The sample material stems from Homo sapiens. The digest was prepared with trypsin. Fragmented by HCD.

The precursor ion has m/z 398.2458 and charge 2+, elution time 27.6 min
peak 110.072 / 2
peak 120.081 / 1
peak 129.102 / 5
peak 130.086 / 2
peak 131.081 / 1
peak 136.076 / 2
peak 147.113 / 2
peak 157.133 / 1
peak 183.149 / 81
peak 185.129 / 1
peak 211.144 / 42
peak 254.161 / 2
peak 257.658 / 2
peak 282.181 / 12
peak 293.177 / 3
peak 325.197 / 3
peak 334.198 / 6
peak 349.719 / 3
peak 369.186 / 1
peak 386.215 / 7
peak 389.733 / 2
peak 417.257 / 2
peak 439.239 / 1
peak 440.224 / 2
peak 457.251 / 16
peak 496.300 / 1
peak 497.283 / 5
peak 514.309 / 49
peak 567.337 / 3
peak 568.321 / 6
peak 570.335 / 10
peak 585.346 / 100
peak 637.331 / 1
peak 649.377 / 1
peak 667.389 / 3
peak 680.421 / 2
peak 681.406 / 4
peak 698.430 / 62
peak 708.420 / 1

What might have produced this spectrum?
PLAPRNK
Estimated probability: 0.99
Alternatives: none

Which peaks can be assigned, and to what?
585.346  y5
183.149  a2
698.430  y6
514.309  y4
211.144  b2
282.181  b3
568.321  y5-NH3
129.102  y1-H2O
497.283  y4-NH3
681.406  y6-NH3
293.177  y5^2
325.197  APR internal
349.719  y6^2
254.161  PR internal
147.113  y1
130.086  y1-NH3
257.658  y4^2
417.257  y3
389.733  p-NH3^2
439.239  APRN internal
496.300  y4-H2O
649.377  b6
157.133  LA-CO internal
185.129  LA internal

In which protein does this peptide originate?
Major vault protein (MVP, Q14764), residues 448 to 454.

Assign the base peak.
The ion y5 accounts for m/z 585.346: the last 5 residues (APRNK), charge 1+.

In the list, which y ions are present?
y1, y3, y4, y5 and y6.

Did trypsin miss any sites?
1 altogether: after R5.